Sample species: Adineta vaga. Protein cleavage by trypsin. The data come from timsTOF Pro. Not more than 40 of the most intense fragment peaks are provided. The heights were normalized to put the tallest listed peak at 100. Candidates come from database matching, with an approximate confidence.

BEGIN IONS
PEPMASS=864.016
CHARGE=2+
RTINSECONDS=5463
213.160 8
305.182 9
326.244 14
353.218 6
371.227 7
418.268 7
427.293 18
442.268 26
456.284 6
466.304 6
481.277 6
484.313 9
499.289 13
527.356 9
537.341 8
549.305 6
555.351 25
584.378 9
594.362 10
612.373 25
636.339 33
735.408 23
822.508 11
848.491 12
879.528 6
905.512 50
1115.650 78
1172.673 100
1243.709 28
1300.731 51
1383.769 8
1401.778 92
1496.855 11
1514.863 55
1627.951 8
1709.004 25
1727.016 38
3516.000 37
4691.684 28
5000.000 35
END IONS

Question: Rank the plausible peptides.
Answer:
* VLITGAGPIGLVSM(ox)LAAK, probability 99%

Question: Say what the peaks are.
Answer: 549.31 = y5; 636.34 = y6; 735.41 = y7; 848.49 = y8; 905.51 = y9; 1115.65 = y11; 1172.67 = y12; 1243.71 = y13; 1300.73 = y14; 1401.78 = y15; 1514.86 = y16; 1627.95 = y17; 213.16 = b2; 326.24 = b3; 427.29 = b4; 484.31 = b5; 555.35 = b6; 612.37 = b7; 822.51 = b9; 879.53 = b10; 1383.77 = y15-H2O; 1496.86 = y16-H2O; 466.30 = b5-H2O; 537.34 = b6-H2O; 594.36 = b7-H2O; 527.36 = a6; 584.38 = a7; 1727.02 = precursor

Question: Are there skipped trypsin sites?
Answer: No missed cleavages.

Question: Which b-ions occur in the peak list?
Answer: b2, b3, b4, b5, b6, b7, b9 and b10.

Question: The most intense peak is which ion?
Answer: The annotation at m/z 1172.673 is y12, which stands for the last 12 residues (GPIGLVSMLAAK), charge 1+.